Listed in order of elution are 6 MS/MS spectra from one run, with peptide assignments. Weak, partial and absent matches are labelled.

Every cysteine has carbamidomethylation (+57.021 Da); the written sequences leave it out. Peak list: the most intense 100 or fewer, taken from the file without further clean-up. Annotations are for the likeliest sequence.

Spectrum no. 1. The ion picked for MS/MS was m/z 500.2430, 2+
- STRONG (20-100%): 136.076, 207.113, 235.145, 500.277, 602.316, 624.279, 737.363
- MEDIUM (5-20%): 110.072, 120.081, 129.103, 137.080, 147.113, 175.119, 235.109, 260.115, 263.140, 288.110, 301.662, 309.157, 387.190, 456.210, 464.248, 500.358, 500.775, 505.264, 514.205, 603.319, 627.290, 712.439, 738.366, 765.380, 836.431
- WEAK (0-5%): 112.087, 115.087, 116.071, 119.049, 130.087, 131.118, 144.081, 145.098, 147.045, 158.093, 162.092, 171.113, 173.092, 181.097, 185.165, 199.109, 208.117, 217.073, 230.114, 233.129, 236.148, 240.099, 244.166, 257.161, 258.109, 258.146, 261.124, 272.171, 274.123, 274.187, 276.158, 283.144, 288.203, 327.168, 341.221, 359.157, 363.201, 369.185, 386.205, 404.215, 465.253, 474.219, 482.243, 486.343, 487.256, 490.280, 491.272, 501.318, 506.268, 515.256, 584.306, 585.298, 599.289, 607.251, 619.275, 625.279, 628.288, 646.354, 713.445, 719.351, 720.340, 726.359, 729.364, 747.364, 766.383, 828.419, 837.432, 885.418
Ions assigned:
m/z 120.081: imm F
m/z 129.103: y1-H2O+
m/z 130.087: y1-NH3+
m/z 136.076: imm Y
m/z 137.080: imm Y iso1
m/z 147.113: y1+
m/z 171.113: internal-PT-CO
m/z 181.097: internal-PT-H2O
m/z 199.109: internal-PT
m/z 207.113: a2+
m/z 208.117: a2+ iso1
m/z 230.114: internal-TQ
m/z 233.129: internal-YP-CO
m/z 235.109: b2+
m/z 240.099: internal-QE-H2O
m/z 258.109: internal-QE
m/z 258.146: y2-H2O+
m/z 261.124: internal-YP
m/z 276.158: y2+
m/z 301.662: y5++
m/z 309.157: internal-PTQ-H2O
m/z 327.168: internal-PTQ
m/z 359.157: internal-TQE
m/z 386.205: y3-H2O+
m/z 387.190: y3-NH3+
m/z 404.215: y3+
m/z 456.210: internal-PTQE
m/z 487.256: y4-H2O+
m/z 505.264: y4+
m/z 506.268: y4+ iso1
m/z 584.306: y5-H2O+
m/z 602.316: y5+
m/z 603.319: y5+ iso1
m/z 747.364: y6-H2O+
m/z 765.380: y6+
m/z 766.383: y6+ iso1
Possible identities:
1. SFYPTQEK (confidence 98%)

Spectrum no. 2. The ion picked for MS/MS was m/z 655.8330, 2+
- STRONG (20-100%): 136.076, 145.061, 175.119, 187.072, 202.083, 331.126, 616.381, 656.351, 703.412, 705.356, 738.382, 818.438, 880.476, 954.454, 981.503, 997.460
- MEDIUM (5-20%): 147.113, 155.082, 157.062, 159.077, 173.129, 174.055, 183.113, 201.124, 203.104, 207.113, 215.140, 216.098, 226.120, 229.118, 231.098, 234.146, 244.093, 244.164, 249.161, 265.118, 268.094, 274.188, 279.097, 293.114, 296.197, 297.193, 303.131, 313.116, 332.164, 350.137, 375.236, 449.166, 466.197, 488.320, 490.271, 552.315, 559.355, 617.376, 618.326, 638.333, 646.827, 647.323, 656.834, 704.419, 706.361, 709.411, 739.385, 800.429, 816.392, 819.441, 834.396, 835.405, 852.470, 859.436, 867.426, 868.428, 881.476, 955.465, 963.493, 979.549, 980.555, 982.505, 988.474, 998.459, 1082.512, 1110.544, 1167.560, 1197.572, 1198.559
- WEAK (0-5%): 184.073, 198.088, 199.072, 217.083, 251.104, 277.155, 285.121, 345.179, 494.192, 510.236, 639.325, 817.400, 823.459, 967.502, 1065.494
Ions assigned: none
Possible identities: no reliable match
Seems to contain ions of: SGGEYDSGALTVR (2+), giving b2+ 145.061, y1+ 175.119, b3+ 202.083, y2+ 274.188, b4+ 331.126, y3+ 375.236, y4+ 488.320, y5+ 559.355, y6+ 616.381, y7+ 703.412, y8+ 818.438, y9+ 981.503, y10+ 1110.544, y11+ 1167.560

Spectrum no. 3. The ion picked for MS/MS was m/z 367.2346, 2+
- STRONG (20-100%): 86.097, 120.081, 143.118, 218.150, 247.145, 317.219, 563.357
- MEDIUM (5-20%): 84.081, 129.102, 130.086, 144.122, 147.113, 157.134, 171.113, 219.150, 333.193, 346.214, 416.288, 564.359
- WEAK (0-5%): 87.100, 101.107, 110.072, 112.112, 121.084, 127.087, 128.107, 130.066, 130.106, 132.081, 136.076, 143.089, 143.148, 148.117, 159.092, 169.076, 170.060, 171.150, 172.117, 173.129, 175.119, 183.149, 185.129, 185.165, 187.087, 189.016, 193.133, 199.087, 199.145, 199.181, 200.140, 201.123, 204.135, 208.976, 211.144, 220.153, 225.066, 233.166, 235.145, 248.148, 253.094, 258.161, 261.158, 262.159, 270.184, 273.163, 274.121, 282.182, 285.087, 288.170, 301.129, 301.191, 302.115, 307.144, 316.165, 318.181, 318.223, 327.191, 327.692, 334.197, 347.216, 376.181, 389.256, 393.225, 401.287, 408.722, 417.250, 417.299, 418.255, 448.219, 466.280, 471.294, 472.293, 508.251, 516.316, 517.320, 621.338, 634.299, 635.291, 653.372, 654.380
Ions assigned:
m/z 84.081: imm K-NH3
m/z 86.097: imm L/I
m/z 87.100: imm L/I iso1
m/z 101.107: imm K
m/z 120.081: imm F
m/z 121.084: imm F iso1
m/z 129.102: y1-H2O+
m/z 130.086: y1-NH3+
m/z 130.106: y1-H2O+ iso1
m/z 143.118: a2+
m/z 144.122: a2+ iso1
m/z 147.113: y1+
m/z 148.117: y1+ iso1
m/z 171.113: b2+
m/z 171.150: internal-VV-CO
m/z 172.117: b2+ iso1
m/z 199.145: internal-VV
m/z 200.140: y2-H2O+
m/z 201.123: y2-NH3+
m/z 218.150: y2+
m/z 219.150: internal-FV-CO
m/z 220.153: internal-FV-CO iso1
m/z 233.166: internal-IF-CO
m/z 247.145: internal-FV
m/z 248.148: internal-FV iso1
m/z 261.158: internal-IF
m/z 270.184: internal-VVA
m/z 282.182: y5++
m/z 317.219: y3+
m/z 318.181: b3+
m/z 318.223: y3+ iso1
m/z 346.214: internal-FVV
m/z 347.216: internal-FVV iso1
m/z 389.256: a4+
m/z 416.288: y4+
m/z 417.250: b4+
m/z 418.255: b4+ iso1
m/z 516.316: b5+
m/z 517.320: b5+ iso1
m/z 563.357: y5+
m/z 564.359: y5+ iso1
Possible identities:
1. GIFVVAK (confidence 70%)
2. something unlisted (confidence 30%)

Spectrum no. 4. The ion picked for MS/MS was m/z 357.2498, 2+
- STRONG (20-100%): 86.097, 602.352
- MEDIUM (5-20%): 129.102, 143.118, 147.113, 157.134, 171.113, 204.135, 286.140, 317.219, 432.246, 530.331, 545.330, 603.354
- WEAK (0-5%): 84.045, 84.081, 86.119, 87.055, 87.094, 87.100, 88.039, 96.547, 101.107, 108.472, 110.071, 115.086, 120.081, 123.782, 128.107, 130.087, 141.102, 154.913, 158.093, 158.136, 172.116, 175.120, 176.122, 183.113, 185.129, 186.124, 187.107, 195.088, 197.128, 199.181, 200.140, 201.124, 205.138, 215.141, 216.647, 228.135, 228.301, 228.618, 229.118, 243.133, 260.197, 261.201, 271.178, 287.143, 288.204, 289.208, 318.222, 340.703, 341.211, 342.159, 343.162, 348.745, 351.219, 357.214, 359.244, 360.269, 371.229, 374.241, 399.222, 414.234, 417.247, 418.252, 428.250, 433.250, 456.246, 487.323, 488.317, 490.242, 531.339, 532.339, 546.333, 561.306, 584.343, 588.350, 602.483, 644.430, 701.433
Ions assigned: none
Possible identities: no confident match

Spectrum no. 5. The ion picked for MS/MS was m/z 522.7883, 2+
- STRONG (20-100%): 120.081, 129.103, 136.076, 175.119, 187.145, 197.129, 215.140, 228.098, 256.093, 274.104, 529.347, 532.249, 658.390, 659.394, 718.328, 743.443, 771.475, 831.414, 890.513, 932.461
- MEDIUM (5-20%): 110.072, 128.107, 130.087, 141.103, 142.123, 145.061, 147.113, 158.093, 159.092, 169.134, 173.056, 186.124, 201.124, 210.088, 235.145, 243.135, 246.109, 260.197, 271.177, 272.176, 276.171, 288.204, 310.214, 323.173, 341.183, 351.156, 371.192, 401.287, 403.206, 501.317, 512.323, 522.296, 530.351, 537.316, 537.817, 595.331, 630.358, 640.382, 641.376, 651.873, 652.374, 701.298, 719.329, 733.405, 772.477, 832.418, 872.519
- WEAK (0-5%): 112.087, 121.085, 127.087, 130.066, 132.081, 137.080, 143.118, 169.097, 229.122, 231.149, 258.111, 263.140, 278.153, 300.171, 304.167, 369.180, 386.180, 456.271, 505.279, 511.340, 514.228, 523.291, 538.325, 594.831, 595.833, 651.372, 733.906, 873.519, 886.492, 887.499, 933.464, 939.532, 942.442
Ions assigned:
m/z 112.087: imm R-NH3
m/z 145.061: a2+
m/z 158.093: y1-NH3+
m/z 173.056: b2+
m/z 175.119: y1+
m/z 246.109: a3+
m/z 256.093: b3-H2O+
m/z 271.177: y2-NH3+
m/z 274.104: b3+
m/z 288.204: y2+
m/z 369.180: b4-H2O+
m/z 371.192: internal-LEQ
m/z 401.287: y3+
m/z 456.271: y8-H2O++
m/z 511.340: y4-H2O+
m/z 512.323: y4-NH3+
m/z 529.347: y4+
m/z 530.351: y4+ iso1
m/z 640.382: y5-H2O+
m/z 658.390: y5+
m/z 659.394: y5+ iso1
m/z 771.475: y6+
m/z 772.477: y6+ iso1
m/z 872.519: y7+
m/z 873.519: y7+ iso1
Possible identities:
1. DGTLEQLLR (confidence 99%)

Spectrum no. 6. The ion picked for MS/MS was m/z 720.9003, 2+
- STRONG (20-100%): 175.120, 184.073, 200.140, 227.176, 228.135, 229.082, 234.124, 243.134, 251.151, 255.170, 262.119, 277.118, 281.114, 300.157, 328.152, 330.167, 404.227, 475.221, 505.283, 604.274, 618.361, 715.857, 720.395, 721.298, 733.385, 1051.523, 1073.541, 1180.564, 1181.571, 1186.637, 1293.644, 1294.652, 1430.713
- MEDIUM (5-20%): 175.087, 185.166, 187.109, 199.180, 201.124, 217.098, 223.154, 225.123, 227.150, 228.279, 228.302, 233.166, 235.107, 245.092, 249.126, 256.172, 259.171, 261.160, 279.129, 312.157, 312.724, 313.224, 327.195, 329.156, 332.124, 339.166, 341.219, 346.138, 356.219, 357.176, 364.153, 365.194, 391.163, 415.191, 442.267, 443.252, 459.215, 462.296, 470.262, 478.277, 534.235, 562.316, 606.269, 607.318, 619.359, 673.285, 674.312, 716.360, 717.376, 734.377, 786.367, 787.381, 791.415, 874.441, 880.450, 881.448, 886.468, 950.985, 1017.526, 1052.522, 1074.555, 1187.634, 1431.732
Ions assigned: none
Possible identities: no peptide assigned
Seems to contain ions of: NFELNIHLEGNFDLTGATR (3+), giving y1+ 175.120, b2+ 262.119, b3+ 391.163, y4+ 404.227, y6+ 618.361, y7+ 733.385, y8+ 880.450, y10+ 1051.523, y11+ 1180.564, y12+ 1293.644

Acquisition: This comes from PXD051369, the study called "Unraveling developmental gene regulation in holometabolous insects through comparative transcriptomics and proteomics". Species: Bombyx mori. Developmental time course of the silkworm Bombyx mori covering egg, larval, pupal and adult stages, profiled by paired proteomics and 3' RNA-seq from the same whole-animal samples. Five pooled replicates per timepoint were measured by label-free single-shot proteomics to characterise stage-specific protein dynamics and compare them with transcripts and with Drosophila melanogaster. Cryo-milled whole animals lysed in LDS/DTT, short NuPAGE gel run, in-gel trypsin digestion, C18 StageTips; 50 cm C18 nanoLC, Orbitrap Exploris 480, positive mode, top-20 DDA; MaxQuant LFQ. Experimental condition: material: whole animal; time: pupa, day 3 post-pupation; stage: pupa. The digest was prepared with trypsin. MS2 spectra: HCD, acquired on Orbitrap Exploris 480.